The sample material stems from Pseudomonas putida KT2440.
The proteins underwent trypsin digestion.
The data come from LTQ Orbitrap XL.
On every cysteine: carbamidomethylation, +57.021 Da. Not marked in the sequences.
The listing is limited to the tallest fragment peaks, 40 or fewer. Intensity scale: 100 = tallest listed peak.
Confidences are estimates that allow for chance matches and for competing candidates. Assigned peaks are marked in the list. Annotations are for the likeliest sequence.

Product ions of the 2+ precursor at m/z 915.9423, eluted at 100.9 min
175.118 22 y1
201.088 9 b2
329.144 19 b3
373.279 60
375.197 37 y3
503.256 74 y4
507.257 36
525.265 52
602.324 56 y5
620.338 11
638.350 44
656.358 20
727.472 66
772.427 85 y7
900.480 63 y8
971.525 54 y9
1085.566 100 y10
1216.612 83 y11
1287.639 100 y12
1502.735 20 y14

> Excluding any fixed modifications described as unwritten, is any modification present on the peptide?
No.

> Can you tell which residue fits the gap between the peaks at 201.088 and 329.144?
For a gap of 128.056, the match is glutamine (Q), with residue mass 128.059.

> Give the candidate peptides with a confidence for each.
AEQSQAMNAQGLVQAER
Posterior probability: 99%

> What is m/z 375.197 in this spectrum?
For m/z 375.197, the assignment is y3: the last 3 residues (AER), charge 1+.

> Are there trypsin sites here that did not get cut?
None present.

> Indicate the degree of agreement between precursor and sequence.
+0.6 ppm, based on a calculated m/z of 915.9418.